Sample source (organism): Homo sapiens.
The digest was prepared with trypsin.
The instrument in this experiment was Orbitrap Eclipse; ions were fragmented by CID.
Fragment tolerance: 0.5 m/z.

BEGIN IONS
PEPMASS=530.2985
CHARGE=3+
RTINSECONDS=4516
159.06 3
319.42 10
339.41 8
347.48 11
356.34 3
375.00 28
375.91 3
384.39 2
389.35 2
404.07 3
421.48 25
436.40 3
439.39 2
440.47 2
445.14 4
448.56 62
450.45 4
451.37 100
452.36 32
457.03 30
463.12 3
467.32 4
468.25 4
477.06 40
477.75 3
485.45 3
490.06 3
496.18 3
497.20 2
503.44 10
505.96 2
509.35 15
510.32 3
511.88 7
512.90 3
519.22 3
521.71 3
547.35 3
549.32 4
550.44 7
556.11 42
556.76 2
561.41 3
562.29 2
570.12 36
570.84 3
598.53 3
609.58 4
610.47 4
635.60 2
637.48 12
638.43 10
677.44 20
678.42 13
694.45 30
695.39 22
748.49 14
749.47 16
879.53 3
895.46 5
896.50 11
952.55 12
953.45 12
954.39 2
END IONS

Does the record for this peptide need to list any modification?
Yes, a TMTpro tag on the N-terminus, oxidation on M5 and a TMTpro tag on K8.

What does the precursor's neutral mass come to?
Evaluating 3 × (m/z − 1.00728) gives 1587.874 Da.

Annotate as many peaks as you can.
159.06 is imm. W, 319.42 is y2++, 339.41 is b3++, 375.00 is b4++, 421.48 is y4++, 436.40 is b1, 448.56 is b5++, 451.37 is y1, 452.36 is y1 M+1, 457.03 is y5++, 477.06 is b6++, 549.32 is b2, 570.12 is b7++, 637.48 is y2, 677.44 is b3, 694.45 is y3, 748.49 is b4, 895.46 is b5, 952.55 is b6

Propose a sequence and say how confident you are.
{"[TMTpro]-MLQAM[Oxidation]GWK[TMTpro]": "99%"}

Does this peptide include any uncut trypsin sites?
There are none.